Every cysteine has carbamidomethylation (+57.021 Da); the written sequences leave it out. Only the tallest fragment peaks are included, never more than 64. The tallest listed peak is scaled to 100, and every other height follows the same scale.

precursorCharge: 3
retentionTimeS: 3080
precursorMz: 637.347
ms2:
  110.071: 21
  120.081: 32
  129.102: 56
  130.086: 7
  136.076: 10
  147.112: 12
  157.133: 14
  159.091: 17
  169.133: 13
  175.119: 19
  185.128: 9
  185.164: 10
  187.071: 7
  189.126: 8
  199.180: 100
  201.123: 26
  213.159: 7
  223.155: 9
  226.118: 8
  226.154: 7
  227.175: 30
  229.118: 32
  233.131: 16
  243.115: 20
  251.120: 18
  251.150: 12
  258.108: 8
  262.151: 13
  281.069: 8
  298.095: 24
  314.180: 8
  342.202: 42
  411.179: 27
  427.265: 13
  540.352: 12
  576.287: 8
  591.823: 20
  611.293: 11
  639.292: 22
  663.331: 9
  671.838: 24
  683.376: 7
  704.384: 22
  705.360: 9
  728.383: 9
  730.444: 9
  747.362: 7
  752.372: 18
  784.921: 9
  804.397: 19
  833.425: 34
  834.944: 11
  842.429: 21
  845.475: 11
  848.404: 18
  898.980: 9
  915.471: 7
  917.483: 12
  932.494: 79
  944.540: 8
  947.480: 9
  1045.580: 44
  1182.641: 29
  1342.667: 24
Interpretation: LLDLICHIVETNWRK
P(correct): 99%
Theoretical neutral mass: 1909.0244 Da; Intensity explained: 65%; Residues the ladder does not order: T11-R14
Assigned peaks: [(199.180, "a2"), (932.494, "y7"), (129.102, "y1-H2O"), (1045.580, "y8"), (342.202, "b3"), (833.425, "y6"), (229.118, "internal-LD"), (227.175, "b2"), (1182.641, "y9"), (411.179, "internal-ICH"), (201.123, "internal-LD-CO"), (671.838, "y10 2+"), (298.095, "internal-CH"), (1342.667, "y10"), (704.384, "y5"), (842.429, "y13 2+"), (110.071, "immonium H"), (591.823, "y9 2+"), (159.091, "immonium W"), (147.112, "y1"), (251.150, "internal-HI"), (185.164, "internal-IV-CO"), (663.331, "y10-NH3 2+"), (784.921, "y12 2+"), (898.980, "y14 2+"), (728.383, "y11 2+"), (223.155, "internal-HI-CO"), (130.086, "y1-NH3"), (915.471, "y7-NH3"), (213.159, "internal-IV")]

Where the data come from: Recorded for this sample: run type: standard. Method used for fragmentation: HCD. Sample: chemically synthesised peptides.